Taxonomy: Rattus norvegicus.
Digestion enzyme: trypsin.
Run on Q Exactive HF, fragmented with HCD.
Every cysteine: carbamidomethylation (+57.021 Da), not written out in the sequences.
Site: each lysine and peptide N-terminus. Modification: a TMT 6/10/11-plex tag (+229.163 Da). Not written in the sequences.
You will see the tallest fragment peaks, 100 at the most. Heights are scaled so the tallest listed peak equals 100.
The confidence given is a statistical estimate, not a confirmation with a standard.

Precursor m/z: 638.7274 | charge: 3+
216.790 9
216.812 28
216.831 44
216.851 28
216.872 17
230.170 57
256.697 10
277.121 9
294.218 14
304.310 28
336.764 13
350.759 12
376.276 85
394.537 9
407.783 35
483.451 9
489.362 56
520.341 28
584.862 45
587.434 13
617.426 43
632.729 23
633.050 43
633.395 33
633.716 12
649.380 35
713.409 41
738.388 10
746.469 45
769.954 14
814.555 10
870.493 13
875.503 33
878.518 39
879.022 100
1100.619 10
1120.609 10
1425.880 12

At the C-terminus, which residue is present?
Lysine (K)

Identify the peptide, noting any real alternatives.
KLGGPQEEQIK
Assignment confidence: 99%

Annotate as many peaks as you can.
230.170  tag ion
294.218  b1^2
350.759  b2^2
376.276  y1
407.783  b4^2
489.362  y2
520.341  b6^2
584.862  b7^2
587.434  b1
617.426  y3
632.729  p-H2O^3
633.050  p-NH3^3
649.380  b8^2
713.409  b9^2
746.469  y4
769.954  b10^2
814.555  b4
875.503  y5
1100.619  y7

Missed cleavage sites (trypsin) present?
1, namely after K1.

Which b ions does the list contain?
b1, b2, b4, b6, b7, b8, b9 and b10.

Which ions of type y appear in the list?
y1, y2, y3, y4, y5 and y7.